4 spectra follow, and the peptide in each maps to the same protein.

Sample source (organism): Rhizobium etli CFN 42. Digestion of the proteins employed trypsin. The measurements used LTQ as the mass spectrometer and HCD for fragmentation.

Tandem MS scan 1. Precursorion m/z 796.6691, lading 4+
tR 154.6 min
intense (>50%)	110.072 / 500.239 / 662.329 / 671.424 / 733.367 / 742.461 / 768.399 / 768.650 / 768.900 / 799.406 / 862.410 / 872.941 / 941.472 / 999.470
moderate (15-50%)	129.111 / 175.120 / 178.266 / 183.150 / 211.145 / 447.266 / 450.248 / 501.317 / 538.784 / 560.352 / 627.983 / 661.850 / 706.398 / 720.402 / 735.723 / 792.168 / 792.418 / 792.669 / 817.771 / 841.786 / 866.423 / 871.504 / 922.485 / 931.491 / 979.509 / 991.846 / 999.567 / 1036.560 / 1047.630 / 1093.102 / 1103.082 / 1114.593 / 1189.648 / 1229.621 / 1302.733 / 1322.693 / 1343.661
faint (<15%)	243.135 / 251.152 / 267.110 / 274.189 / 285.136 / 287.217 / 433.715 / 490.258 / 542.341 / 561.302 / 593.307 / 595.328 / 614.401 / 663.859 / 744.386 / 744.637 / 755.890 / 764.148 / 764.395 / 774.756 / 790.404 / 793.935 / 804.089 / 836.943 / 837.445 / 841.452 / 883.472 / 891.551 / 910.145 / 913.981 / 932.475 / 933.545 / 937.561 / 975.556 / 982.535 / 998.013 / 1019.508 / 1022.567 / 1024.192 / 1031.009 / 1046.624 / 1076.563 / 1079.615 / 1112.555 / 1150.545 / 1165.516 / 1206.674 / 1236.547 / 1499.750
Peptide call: IPSGTHLC(+57.02)IPLLHFSTSPLLHEAPDQFR
Certainty: high
Fragment assignments:
  110.07 imm. H
  175.12 y1+
  183.15 a2+
  211.15 b2+
  251.15 int(HL)
  267.11 int(HE)
  285.14 int(HF)
  433.72 b8++
  450.25 y3+
  490.26 b9++
  500.24 y8++
  538.78 b10++
  593.31 b6+
  595.33 b11++
  627.98 y16+++
  661.85 y11++
  662.33 y5+
  706.40 b7+
  720.40 b13++
  733.37 y6+
  735.72 y19+++
  755.89 y13++
  768.40 y27++++
  768.65 y27++++ 13C
  768.90 y27++++ 13C2
  774.76 b21+++
  790.40 y14-H2O++
  792.17 precursor-H2O++++
  792.42 precursor-NH3++++
  792.67 precursor-NH3++++ 13C
  793.94 b14++
  799.41 y14++
  817.77 b22+++
  837.45 b15++
  841.45 b23+++
  841.79 b23+++ 13C
  862.41 y7+
  866.42 b8+
  872.94 y15++
  910.15 y23+++
  922.49 b17-H2O++
  931.49 b17++
  941.47 y16++
  979.51 b9+
  991.85 y26+++
  998.01 y17++
  999.47 y8+
  1024.19 y27+++
  1036.56 b19++
  1076.56 b10+
  1093.10 b20++
  1103.08 y19++
  1112.56 y9+
  1189.65 b11+
  1302.73 b12+
  1322.69 y11+

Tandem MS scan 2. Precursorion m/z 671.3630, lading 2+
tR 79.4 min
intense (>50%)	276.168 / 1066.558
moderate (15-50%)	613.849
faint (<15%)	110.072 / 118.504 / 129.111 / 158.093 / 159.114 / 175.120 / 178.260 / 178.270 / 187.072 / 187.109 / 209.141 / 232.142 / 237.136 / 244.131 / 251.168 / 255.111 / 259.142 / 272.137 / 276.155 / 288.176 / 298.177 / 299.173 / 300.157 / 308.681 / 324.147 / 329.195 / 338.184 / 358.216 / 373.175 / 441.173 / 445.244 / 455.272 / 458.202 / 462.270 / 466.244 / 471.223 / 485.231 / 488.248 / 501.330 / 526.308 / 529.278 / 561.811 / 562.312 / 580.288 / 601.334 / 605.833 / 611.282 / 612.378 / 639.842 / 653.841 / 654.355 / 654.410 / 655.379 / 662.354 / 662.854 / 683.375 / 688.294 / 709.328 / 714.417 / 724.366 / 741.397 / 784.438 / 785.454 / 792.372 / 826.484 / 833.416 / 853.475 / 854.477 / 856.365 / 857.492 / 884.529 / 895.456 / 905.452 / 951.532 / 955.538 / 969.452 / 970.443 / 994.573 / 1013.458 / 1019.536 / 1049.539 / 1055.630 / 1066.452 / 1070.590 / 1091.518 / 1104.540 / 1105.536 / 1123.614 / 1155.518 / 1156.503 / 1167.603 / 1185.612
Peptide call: DRGEVAILPDTR
Certainty: high
Fragment assignments:
  158.09 y1-NH3+
  175.12 y1+
  187.07 int(GE)
  255.11 b2-NH3+
  259.14 y2-NH3+
  272.14 b2+
  276.17 y2+
  300.16 int(EVA)
  441.17 b4-NH3+
  458.20 b4+
  471.22 y4-NH3+
  488.25 y4+
  601.33 y5+
  611.28 b6-NH3+
  613.85 y11++
  662.35 precursor-H2O++
  662.85 precursor-NH3++
  714.42 y6+
  724.37 b7-NH3+
  741.40 b7+
  785.45 y7+
  826.48 a8+
  854.48 b8+
  884.53 y8+
  951.53 b9+
  1049.54 b10-NH3+
  1066.56 b10+
  1070.59 y10+
  1167.60 b11+

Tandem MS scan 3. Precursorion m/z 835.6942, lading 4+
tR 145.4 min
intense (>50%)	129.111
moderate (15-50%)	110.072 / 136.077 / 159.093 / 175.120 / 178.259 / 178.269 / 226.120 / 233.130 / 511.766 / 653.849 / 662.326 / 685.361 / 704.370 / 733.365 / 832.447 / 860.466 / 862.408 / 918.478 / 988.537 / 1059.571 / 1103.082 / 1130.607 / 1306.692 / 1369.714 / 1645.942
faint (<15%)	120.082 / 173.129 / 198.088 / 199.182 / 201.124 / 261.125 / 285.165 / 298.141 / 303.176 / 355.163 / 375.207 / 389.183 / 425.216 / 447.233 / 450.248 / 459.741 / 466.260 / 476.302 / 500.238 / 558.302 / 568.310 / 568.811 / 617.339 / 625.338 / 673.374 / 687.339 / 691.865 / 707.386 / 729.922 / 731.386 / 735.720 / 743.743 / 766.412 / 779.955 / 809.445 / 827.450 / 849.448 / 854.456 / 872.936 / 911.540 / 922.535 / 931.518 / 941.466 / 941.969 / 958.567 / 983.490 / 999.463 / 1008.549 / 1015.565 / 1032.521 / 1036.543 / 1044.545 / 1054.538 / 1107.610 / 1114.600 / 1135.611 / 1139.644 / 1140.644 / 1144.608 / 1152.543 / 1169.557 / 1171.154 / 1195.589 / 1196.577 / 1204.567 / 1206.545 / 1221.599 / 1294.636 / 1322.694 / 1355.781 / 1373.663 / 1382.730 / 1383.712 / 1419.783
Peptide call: RIPSGTHLC(+57.02)IPLLHFSTSPLLHEAPDQFR
Certainty: high
Fragment assignments:
  110.07 imm. H
  120.08 imm. F
  129.11 a1+
  175.12 y1+
  298.14 int(EAP)
  375.21 b7++
  450.25 y3+
  500.24 y8++
  511.77 b9++
  568.31 b10++
  568.81 b10++ 13C
  662.33 y5+
  673.37 b12++
  729.92 b13++
  731.39 b7-H2O+
  733.37 y6+
  735.72 y19+++
  862.41 y7+
  872.94 y15++
  941.47 y16++
  941.97 y16++ 13C
  999.46 y8+
  1054.54 y18++
  1103.08 y19++
  1107.61 a10+
  1114.60 b20++
  1135.61 b10+
  1171.15 b21++
  1322.69 y11+

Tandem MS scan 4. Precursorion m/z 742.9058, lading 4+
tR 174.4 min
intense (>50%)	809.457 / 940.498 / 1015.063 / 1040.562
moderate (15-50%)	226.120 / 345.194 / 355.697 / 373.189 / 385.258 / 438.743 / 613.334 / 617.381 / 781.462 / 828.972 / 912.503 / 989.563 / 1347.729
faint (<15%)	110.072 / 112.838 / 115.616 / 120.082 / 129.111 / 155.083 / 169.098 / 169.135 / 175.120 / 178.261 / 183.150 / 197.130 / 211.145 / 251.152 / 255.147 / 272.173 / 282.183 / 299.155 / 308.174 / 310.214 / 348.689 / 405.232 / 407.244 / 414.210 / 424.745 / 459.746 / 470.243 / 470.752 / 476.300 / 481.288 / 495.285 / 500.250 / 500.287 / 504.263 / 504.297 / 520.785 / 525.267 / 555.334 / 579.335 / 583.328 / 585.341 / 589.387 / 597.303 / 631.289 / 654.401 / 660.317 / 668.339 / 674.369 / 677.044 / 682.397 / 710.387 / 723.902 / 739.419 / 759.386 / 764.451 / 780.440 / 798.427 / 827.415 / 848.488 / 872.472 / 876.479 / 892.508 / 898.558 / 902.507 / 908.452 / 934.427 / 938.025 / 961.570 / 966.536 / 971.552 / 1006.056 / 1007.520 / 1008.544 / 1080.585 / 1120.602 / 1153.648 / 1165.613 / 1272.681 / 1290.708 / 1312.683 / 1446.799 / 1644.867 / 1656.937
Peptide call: LRDDIPVMPGAFPLVGHLPAIVC(+57.02)DLPR
Certainty: high
Fragment assignments:
  110.07 imm. H
  120.08 imm. F
  155.08 int(PG)
  169.10 int(PA)
  169.14 int(PV-CO)
  175.12 y1+
  183.15 int(IP-CO)
  197.13 int(PV)
  211.15 int(IP)
  226.12 int(PGA)
  251.15 int(HL)
  255.15 y2-NH3+
  272.17 y2+
  282.18 int(LPA)
  308.17 int(GHL)
  310.21 int(IPV)
  355.70 b6++
  373.19 int(PGAF)
  385.26 y3+
  405.23 b7++
  407.24 int(LVGH)
  470.24 int(PGAFP)
  470.75 b8++
  500.25 b4+
  500.29 y4+
  504.30 int(PLVGH)
  520.79 y9++
  583.33 int(PGAFPL)
  585.34 a5+
  613.33 b5+
  617.38 int(PLVGHL)
  660.32 y5+
  674.37 y12++
  677.04 y19+++
  682.40 a6+
  710.39 b6+
  723.90 y13++
  759.39 y6+
  780.44 y14++
  781.46 a7+
  809.46 b7+
  828.97 y15++
  872.47 y7+
  902.51 y16++
  912.50 a8+
  938.03 y17++
  940.50 b8+
  966.54 y18++
  1006.06 y19-H2O++
  1015.06 y19++
  1040.56 y9+
  1080.59 y20++
  1153.65 y10+
  1165.61 b11+
  1290.71 y11+
  1312.68 b12+
  1347.73 y12+
  1446.80 y13+
  1656.94 y15+

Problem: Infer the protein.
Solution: Cytochrome P450 monooxygenase protein (RHE_PD00249, Q8KLD6).

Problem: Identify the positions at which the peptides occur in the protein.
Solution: LRDDIPVMPGAFPLVGHLPAIVCDLPR (14-40), DRGEVAILPDTR (143-154), RIPSGTHLCIPLLHFSTSPLLHEAPDQFR (338-366), IPSGTHLCIPLLHFSTSPLLHEAPDQFR (339-366).

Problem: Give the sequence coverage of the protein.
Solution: Coverage 15% (68/447 residues).